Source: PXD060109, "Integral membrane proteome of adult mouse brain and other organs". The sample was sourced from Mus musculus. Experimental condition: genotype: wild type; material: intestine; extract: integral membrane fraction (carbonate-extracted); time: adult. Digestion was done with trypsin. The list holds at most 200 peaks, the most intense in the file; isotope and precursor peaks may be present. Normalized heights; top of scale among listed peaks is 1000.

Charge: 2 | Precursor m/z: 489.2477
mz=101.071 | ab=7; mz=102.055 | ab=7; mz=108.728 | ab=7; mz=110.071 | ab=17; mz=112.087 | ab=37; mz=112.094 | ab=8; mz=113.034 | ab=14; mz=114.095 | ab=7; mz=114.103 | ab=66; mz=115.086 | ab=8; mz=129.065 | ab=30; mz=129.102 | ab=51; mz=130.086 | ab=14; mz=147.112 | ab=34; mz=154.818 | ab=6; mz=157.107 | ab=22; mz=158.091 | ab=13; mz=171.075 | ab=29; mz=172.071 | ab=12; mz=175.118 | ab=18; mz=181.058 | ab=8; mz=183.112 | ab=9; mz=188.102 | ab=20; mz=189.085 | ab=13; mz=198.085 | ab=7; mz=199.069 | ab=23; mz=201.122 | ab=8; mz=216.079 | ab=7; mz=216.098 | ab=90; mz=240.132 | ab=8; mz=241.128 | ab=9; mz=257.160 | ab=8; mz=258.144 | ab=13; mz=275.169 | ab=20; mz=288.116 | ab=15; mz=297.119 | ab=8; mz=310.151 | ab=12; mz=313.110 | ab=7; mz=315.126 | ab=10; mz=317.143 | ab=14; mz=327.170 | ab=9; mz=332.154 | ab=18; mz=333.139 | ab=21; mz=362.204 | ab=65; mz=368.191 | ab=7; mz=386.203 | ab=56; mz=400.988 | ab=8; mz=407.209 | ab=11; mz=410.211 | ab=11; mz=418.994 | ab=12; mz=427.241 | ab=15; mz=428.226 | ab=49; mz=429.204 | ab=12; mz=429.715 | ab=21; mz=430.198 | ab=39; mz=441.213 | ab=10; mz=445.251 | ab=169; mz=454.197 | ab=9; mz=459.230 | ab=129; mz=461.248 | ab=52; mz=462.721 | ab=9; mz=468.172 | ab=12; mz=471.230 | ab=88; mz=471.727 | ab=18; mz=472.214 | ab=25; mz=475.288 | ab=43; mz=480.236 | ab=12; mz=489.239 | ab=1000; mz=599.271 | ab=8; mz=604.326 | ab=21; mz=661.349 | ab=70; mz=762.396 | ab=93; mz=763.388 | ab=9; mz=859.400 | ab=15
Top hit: TNTGEISQK [99%]
Modified residues: none; Precursor error: -1.7 ppm; Matched intensity: 23%; Species: Mus musculus; Observed mass: 976.481 Da; Peptide ends: one end was not made by the enzyme; Residues whose order the peaks leave open: T1-N2
Fragment ions: Imm-Q at 101.071, Imm-E at 102.055, y1-H2O at 129.102, y1-NH3 at 130.086, y1 at 147.112, a2 at 188.102, b2-H2O at 198.085, b2-NH3 at 199.069, b2 at 216.098, y2-H2O at 257.160, y2-NH3 at 258.144, y2 at 275.169, internal TGE at 288.116, b3 at 317.143, y3 at 362.204, y8-H2O^2 at 429.715, y4 at 475.288, precursor-H2O^2 at 480.236, b6-NH3 at 599.271, y5 at 604.326, y6 at 661.349, y7 at 762.396, y8-NH3 at 859.400